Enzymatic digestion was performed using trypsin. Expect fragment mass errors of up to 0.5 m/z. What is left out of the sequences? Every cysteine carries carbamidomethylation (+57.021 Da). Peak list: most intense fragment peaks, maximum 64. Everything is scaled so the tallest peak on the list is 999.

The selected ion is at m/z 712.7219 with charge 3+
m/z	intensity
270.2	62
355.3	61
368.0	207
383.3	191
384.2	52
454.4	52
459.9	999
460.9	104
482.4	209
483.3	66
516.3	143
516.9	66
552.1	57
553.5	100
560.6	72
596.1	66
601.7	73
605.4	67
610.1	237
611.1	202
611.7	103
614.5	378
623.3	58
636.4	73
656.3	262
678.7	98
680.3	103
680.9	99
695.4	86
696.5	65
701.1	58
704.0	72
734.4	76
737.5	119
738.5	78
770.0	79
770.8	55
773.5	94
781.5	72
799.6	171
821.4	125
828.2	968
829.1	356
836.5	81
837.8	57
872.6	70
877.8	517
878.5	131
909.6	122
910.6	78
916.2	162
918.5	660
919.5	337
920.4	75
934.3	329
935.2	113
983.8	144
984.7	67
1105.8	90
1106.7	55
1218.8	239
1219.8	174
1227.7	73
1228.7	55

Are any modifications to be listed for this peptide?
No, none.

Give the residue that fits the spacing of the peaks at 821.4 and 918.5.
Taking the difference yields 97.1, in agreement with proline (P), residue mass 97.1.

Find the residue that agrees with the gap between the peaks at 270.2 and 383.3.
The separation is 113.1, consistent with leucine or isoleucine (L/I) at residue mass 113.1.

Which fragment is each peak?
b3 270.2
y6²⁺ 368.0
b4 383.3
b4 iso1 384.2
a5 454.4
y8²⁺ 459.9
b5 482.4
b5 iso1 483.3
y9²⁺ 516.3
b11²⁺ 553.5
y5 605.4
b12²⁺ 610.1
y11²⁺ 614.5
b7-NH3 636.4
y18³⁺ 656.3
y12²⁺ 678.7
y6 734.4
b8 781.5
y14²⁺ 799.6
y7 821.4
y15²⁺ 828.2
y16²⁺ 877.8
b9 909.6
b9 iso1 910.6
y8 918.5
y8 iso1 919.5
y17²⁺ 934.3
y18²⁺ 983.8
b11 1105.8
b11 iso1 1106.7
b12 1218.8
b12 iso1 1219.8
y11 1227.7
y11 iso1 1228.7

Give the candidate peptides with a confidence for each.
VAVLVGNQKPVLPSEEETAR (confidence 99%)

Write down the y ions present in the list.
y5, y6, y7, y8, y9, y11, y12, y14, y15, y16, y17 and y18.